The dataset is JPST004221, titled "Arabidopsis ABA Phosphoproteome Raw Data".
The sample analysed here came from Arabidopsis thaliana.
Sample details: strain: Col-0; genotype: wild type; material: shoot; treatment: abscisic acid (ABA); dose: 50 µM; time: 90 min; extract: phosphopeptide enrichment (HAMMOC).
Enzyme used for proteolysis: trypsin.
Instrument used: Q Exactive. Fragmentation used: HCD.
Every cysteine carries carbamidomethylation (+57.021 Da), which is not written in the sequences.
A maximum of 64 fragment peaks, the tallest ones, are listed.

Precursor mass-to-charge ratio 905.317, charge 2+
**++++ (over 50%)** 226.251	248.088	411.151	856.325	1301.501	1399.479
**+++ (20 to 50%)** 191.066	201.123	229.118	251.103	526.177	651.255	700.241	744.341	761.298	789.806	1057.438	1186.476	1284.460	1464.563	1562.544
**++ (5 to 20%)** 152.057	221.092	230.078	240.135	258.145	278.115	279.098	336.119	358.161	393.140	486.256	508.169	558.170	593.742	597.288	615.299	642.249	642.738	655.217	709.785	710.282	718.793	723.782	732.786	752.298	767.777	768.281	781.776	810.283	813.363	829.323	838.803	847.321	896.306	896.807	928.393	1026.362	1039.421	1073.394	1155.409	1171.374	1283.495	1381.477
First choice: VEEKEES[Phospho]DEEDYGGD, 99%
Bonds covered: 12 of 14
Measured neutral mass: 1808.619 Da
Order not shown by the fragments: V1-E2, S7-D8
Labelled peaks: {"191.066": "y2+", "201.123": "a2+", "221.092": "int. YG", "229.118": "b2+", "230.078": "y3-H2O+", "240.135": "int. EK-H2O", "248.088": "y3+", "251.103": "int. DY-CO", "258.145": "int. EK", "278.115": "int. YGG", "279.098": "int. DY", "336.119": "int. DYG", "358.161": "b3+", "393.140": "y4-H2O+", "411.151": "y4+", "486.256": "b4+", "508.169": "y5-H2O+", "526.177": "y5+", "593.742": "b10-H3PO4++", "597.288": "b5-H2O+", "615.299": "b5+", "651.255": "b11-H3PO4++", "655.217": "y6+", "700.241": "b11++", "732.786": "b12-H3PO4++", "744.341": "b6+", "761.298": "b13-H3PO4++", "781.776": "b12++", "789.806": "b14-H3PO4++", "810.283": "b13++", "813.363": "b7-H3PO4+", "838.803": "b14++", "856.325": "precursor-H3PO4++", "896.306": "precursor-H2O++", "896.807": "precursor-NH3++", "928.393": "b8-H3PO4+", "1026.362": "b8+", "1057.438": "b9-H3PO4+", "1155.409": "b9+", "1186.476": "b10-H3PO4+", "1284.460": "b10+", "1301.501": "b11-H3PO4+", "1381.477": "b11-H2O+", "1399.479": "b11+", "1464.563": "b12-H3PO4+", "1562.544": "b12+"}